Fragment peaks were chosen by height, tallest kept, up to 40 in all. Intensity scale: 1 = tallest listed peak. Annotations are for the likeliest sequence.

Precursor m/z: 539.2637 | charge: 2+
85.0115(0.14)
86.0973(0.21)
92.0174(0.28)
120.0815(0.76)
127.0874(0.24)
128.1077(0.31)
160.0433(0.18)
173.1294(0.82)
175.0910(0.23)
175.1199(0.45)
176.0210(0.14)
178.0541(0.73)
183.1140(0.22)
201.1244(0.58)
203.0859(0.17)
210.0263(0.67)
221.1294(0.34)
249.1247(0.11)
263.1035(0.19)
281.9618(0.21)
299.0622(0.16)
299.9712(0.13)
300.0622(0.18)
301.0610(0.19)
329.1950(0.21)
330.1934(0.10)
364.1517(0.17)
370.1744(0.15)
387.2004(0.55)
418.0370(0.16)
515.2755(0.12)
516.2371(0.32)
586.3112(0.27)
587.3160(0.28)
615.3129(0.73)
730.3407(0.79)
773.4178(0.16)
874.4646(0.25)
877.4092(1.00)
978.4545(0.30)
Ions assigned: y7 = 877.4092; a2 = 173.1294; y6 = 730.3407; immonium F = 120.0815; y5 = 615.3129; b2 = 201.1244; y3 = 387.2004; y1 = 175.1199; int TF-CO = 221.1294; y8 = 978.4545; b2-H2O = 183.1140; int FD = 263.1035; int TFD = 364.1517; y3-NH3 = 370.1744; int TF = 249.1247
Best candidate: VTFDVEPDR (near certain, 99%)
Mods: none | Formula: C47H72N12O17 | Calculated mass: 1076.5138 Da | Precursor error: -0.9 ppm | Intensity explained: 54% | Bond coverage: 6 of 8 | Precursor neutral mass: 1076.513 Da | Order taken from the database: V5-E6, P7-D8

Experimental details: The sample was digested using trypsin. Spectra from Q Exactive.